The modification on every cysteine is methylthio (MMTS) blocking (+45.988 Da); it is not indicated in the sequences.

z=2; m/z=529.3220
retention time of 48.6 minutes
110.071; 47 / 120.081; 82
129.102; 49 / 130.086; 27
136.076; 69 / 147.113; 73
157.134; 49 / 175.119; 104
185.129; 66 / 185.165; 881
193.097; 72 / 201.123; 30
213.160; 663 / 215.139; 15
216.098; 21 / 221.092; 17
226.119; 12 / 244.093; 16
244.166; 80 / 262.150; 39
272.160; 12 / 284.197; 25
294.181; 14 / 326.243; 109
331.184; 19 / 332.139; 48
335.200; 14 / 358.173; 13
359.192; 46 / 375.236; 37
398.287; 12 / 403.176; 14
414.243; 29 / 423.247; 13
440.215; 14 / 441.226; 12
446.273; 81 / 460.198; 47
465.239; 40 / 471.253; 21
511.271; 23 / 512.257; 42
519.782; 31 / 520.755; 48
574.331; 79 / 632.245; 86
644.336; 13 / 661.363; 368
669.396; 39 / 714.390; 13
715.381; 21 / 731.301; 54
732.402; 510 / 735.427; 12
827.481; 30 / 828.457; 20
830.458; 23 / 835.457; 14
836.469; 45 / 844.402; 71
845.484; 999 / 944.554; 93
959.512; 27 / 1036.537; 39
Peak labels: [(175.12, "y1+"), (262.15, "y2+"), (375.24, "y3+"), (446.27, "y4+"), (574.33, "y5+"), (661.36, "y6+"), (331.18, "y6++"), (732.40, "y7+"), (845.48, "y8+"), (423.25, "y8++"), (944.55, "y9+"), (213.16, "b2+"), (326.24, "b3+"), (644.34, "y6-NH3+"), (714.39, "y7-H2O+"), (715.38, "y7-NH3+"), (827.48, "y8-H2O+"), (828.46, "y8-NH3+"), (414.24, "y8-H2O++"), (185.17, "a2+"), (157.13, "LA-CO internal"), (185.13, "LA internal"), (201.12, "IS internal"), (216.10, "SQ internal"), (272.16, "LAS internal"), (284.20, "VLA internal"), (358.17, "ASQA internal")]
Sequence: IVLASQAISR 99%
Theoretical neutral mass: 1056.6291 Da
Mass error: +0.3 ppm
Cleavages seen: 9 of 9
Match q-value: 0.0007
Neutral mass: 1056.629 Da
Order not fixed by the main ion series: none

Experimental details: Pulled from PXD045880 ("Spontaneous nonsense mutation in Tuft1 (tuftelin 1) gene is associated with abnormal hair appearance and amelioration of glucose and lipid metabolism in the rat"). Taxon: Rattus norvegicus. Conditions of this sample: strain: BXH6 recombinant inbred; material: liver; genotype: Tuft1 nonsense mutant. Peptides were produced with trypsin as the protease. MS2 spectra: HCD, acquired on Orbitrap Exploris 480.